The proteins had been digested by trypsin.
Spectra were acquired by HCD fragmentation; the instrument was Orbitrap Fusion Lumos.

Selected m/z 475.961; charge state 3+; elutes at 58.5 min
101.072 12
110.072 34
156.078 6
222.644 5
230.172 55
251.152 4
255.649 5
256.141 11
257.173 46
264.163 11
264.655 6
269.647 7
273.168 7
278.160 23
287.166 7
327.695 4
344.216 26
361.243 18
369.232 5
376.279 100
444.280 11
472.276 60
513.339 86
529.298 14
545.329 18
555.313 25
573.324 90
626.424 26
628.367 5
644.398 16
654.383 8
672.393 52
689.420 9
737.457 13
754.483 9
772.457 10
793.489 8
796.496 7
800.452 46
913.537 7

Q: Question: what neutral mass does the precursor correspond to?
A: Result 1424.861 Da; calc: (m/z − 1.00728) × 3.

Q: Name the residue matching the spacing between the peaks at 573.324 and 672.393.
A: Gap: 99.069 | Match: valine (V) | Residue mass: 99.068

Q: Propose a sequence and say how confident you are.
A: [+229.1629]-NQTVQLHK[+229.1629]
How sure: 0.99
Next best: none

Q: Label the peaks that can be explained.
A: 376.279 is y1; 513.339 is y2; 257.173 is y2 2+; 626.424 is y3; 754.483 is y4; 344.216 is b1; 472.276 is b2; 573.324 is b3; 672.393 is b4; 800.452 is b5; 913.537 is b6; 737.457 is y4-NH3; 369.232 is y4-NH3 2+; 555.313 is b3-H2O; 654.383 is b4-H2O; 444.280 is a2; 545.329 is a3; 644.398 is a4; 772.457 is a5; 251.152 is internal-LH; 101.072 is immonium Q; 110.072 is immonium H; 230.172 is cleaved tag